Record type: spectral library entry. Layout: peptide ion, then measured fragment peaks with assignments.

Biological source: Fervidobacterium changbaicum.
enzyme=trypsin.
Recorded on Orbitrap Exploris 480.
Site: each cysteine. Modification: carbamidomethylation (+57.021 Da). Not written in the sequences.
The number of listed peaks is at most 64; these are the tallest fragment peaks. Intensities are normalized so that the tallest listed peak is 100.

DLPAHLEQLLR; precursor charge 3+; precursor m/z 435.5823
(120.08; 44) (129.10; 6) (130.09; 5)
(138.07; 4) (138.09; 2) (141.10; 13) [internal PA-CO]
(147.11; 19) (155.08; 10) (156.10; 5)
(158.09; 2) [y1-NH3] (166.06; 2) (169.10; 2) [internal PA]
(173.09; 8) (175.12; 10) [y1] (181.11; 3) [internal AH-CO]
(183.08; 5) (183.11; 9) (184.10; 3)
(191.12; 2) (192.08; 2) (201.12; 100) [a2]
(209.10; 10) [internal AH] (223.16; 4) [internal HL-CO] (226.54; 20)
(226.57; 7) (229.12; 7) [b2] (233.16; 10)
(237.10; 2) (242.19; 2) (251.15; 6) [internal HL]
(260.20; 11) (261.16; 8) (271.18; 2) [y2-NH3]
(288.20; 4) [y2] (306.16; 11) [internal PAH] (322.19; 2) [internal AHL]
(330.15; 3) (350.18; 2) (353.87; 2)
(359.55; 2) [y9(3+)] (401.29; 4) [y3] (407.27; 14)
(419.24; 2) [internal LPAH] (444.23; 2) (454.77; 35) [y7(2+)]
(459.76; 3) (481.78; 2) [y8-NH3(2+)] (490.29; 9) [y8(2+)]
(495.28; 4) (520.35; 7) (521.35; 13)
(529.35; 9) [y4] (529.81; 2) [y9-H2O(2+)] (538.82; 17) [y9(2+)]
(548.28; 2) [internal PAHLE] (640.38; 2) [y5-H2O] (641.37; 2)
(658.39; 21) [y5] (667.42; 2) (668.42; 11)
(739.46; 2) (771.47; 32) [y6] (908.53; 12) [y7]
(979.58; 6)
Match probability: 99%

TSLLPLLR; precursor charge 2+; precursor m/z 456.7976
(120.07; 4) (120.08; 73) (125.37; 2)
(129.10; 7) (130.09; 2) (136.08; 3)
(143.08; 5) (147.11; 11) (157.48; 2)
(158.09; 5) [y1-NH3] (160.05; 2) (161.09; 22) [a2]
(171.08; 8) [b2-H2O] (173.13; 4) [internal SL-CO] (175.12; 12) [y1]
(183.15; 4) [internal LP-CO] (189.09; 20) [b2] (199.18; 10) [internal LL-CO]
(200.14; 4) (201.12; 4) [internal SL] (203.12; 28)
(211.14; 6) [internal LP] (212.14; 2) (226.54; 17)
(226.57; 10) (227.18; 2) [internal LL] (228.13; 7)
(240.13; 3) (246.09; 4) (249.67; 13) [y4(2+)]
(251.12; 19) (256.16; 2) (260.20; 6)
(271.18; 3) [y2-NH3] (279.12; 3) (284.16; 40) [b3-H2O]
(302.17; 9) [b3] (324.23; 3) [internal LLP] (359.17; 7)
(375.20; 11) (393.16; 2) (407.27; 7)
(481.32; 8) [y4-NH3] (498.34; 100) [y4] (520.35; 3)
(593.42; 2) (611.42; 32) [y5] (634.39; 11)
(724.51; 29) [y6] (749.39; 2) (765.43; 12)
(811.54; 9) [y7]
Match probability: 99%

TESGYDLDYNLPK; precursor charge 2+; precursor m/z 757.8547
(120.08; 5) (129.10; 14) [y1-H2O] (133.04; 6)
(136.08; 46) [imm. Y] (140.07; 15) (145.06; 5) [internal SG]
(147.11; 9) [y1] (159.08; 4) (168.07; 11)
(175.12; 7) (183.15; 12) [internal LP-CO] (185.09; 15)
(187.07; 3) (193.10; 6) (203.10; 100) [a2]
(211.14; 8) [internal LP] (217.08; 5) [internal ES] (226.15; 9) [y2-H2O]
(226.55; 47) (229.15; 10) (231.10; 66) [b2]
(232.10; 4) (244.16; 52) [y2] (256.09; 4)
(258.09; 4) (278.11; 5) [internal YN] (279.10; 8) [internal YD]
(299.06; 4) (300.12; 4) [b3-H2O] (308.12; 5) [internal SGY]
(318.13; 6) [b3] (336.12; 5) [internal GYD] (344.15; 4)
(349.14; 4) (357.14; 6) [b4-H2O] (357.25; 7) [y3]
(375.15; 3) [b4] (391.16; 4) (393.14; 5) [internal DYN]
(423.15; 7) [internal SGYD] (454.27; 4) [y4-NH3] (471.29; 7) [y4]
(506.23; 6) [internal LDYN] (507.21; 5) [internal YDLD] (531.27; 10)
(619.30; 5) (621.24; 5) (634.36; 17) [y5]
(651.25; 3) (718.35; 3) (734.34; 8)
(749.38; 19) [y6] (814.32; 4) (862.47; 16) [y7]
(863.47; 7) (897.41; 4) (910.37; 3)
(911.35; 5) (954.42; 4) (977.50; 35) [y8]
(1041.45; 10) (1140.55; 9) [y9] (1197.57; 15) [y10]
(1284.60; 36) [y11]
Match probability: 99%